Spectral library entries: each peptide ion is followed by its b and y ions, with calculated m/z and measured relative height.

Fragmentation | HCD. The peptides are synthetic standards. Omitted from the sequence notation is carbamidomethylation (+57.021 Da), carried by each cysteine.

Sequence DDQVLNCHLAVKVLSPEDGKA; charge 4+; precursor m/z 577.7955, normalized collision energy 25
218.150 -> 14 (y2), 231.061 -> 214 (b2),
275.171 -> 70 (y3), 308.650 -> 47 (y6^2+),
359.120 -> 301 (b3), 390.198 -> 23 (y4),
458.188 -> 132 (b4), 535.952 -> 25 (b14^3+),
541.956 -> 77 (y15^3+), 579.970 -> 406 (y16^3+),
607.343 -> 81 (y12^2+), 616.294 -> 85 (y6),
617.665 -> 1000 (y17^3+), 650.687 -> 769 (y18^3+),
663.885 -> 25 (y13^2+), 693.374 -> 220 (y19^3+),
703.326 -> 111 (y7), 731.716 -> 32 (y20^3+),
732.414 -> 58 (y14^2+), 812.430 -> 86 (y15^2+),
816.410 -> 63 (y8), 869.451 -> 74 (y16^2+),
925.993 -> 36 (y17^2+)

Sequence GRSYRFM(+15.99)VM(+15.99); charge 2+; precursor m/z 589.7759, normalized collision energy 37
166.053 -> 1000 (y1), 214.130 -> 228 (b2),
265.122 -> 258 (y2), 301.162 -> 94 (b3),
310.667 -> 399 (b5^2+), 384.201 -> 134 (b6^2+),
412.157 -> 39 (y3), 457.719 -> 140 (b7^2+),
464.225 -> 107 (b4), 507.253 -> 188 (b8^2+),
620.326 -> 44 (b5), 767.395 -> 70 (b6),
965.422 -> 54 (y7)

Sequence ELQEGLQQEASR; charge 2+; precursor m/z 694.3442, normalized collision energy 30
175.119 -> 73 (y1), 243.134 -> 87 (b2),
262.151 -> 187 (y2), 333.188 -> 219 (y3),
359.678 -> 17 (y6^2+), 371.193 -> 125 (b3),
416.220 -> 10 (y7^2+), 462.231 -> 253 (y4),
500.235 -> 55 (b4), 509.252 -> 13 (y9^2+),
557.257 -> 38 (b5), 573.281 -> 193 (y10^2+),
590.289 -> 416 (y5), 629.823 -> 18 (y11^2+),
670.341 -> 31 (b6), 718.348 -> 635 (y6),
798.399 -> 14 (b7), 831.432 -> 239 (y7),
888.453 -> 1000 (y8), 1017.496 -> 828 (y9),
1145.555 -> 239 (y10)

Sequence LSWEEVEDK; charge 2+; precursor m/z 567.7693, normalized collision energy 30
147.113 -> 244 (y1), 201.123 -> 498 (b2),
262.140 -> 241 (y2), 387.203 -> 43 (b3),
391.182 -> 222 (y3), 467.711 -> 390 (y7^2+),
490.251 -> 246 (y4), 511.227 -> 59 (y8^2+),
516.245 -> 55 (b4), 619.293 -> 486 (y5),
748.336 -> 802 (y6), 934.415 -> 1000 (y7),
1021.447 -> 881 (y8)